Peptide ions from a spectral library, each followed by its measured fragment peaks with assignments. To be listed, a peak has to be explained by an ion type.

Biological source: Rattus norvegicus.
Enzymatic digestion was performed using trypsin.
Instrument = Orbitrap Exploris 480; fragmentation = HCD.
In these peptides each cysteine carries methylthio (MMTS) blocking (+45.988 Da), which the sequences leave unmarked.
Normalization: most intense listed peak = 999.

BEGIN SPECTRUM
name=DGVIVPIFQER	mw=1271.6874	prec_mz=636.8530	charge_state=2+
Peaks
120.081 = 136 [imm(F)]
175.119 = 72 [y1]
185.165 = 112 [internal VI-CO]
213.160 = 72 [internal VI]
244.130 = 86 [a3]
272.124 = 500 [b3]
385.208 = 241 [b4]
395.217 = 112 [y6^2]
579.291 = 47 [y4]
789.424 = 999 [y6]
888.494 = 275 [y7]
1001.578 = 196 [y8]
END SPECTRUM
Posterior probability: 99%

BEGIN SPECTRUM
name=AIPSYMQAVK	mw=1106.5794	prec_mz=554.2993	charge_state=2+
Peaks
129.102 = 142 [y1-H2O]
130.086 = 86 [y1-NH3]
136.076 = 85 [imm(Y)]
147.113 = 214 [y1]
157.097 = 134 [internal PS-CO]
157.133 = 610 [a2]
185.092 = 157 [internal PS]
185.128 = 183 [b2]
246.181 = 44 [y2]
462.236 = 999 [y8^2]
576.319 = 91 [y5]
607.253 = 57 [internal PSYMQ]
678.292 = 123 [internal PSYMQA]
739.381 = 266 [y6]
826.412 = 486 [y7]
923.465 = 421 [y8]
END SPECTRUM
Posterior probability: 99%

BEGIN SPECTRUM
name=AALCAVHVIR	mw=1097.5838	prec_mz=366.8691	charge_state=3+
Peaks
110.071 = 201 [imm(H)]
115.087 = 999 [a2]
143.081 = 422 [b2]
157.134 = 386 [internal AL-CO]
175.119 = 432 [y1]
185.129 = 129 [internal AL]
221.041 = 119 [internal CA]
235.093 = 257 [internal LC-CO]
237.135 = 91 [internal VH]
262.669 = 536 [y4^2]
263.088 = 136 [internal LC]
288.204 = 166 [y2]
312.204 = 268 [y5^2]
334.126 = 245 [internal ALC]
347.721 = 273 [y6^2]
387.270 = 286 [y3]
422.222 = 424 [y7^2]
478.762 = 271 [y8^2]
524.330 = 844 [y4]
623.398 = 299 [y5]
694.436 = 541 [y6]
843.434 = 625 [y7]
END SPECTRUM
Posterior probability: 99%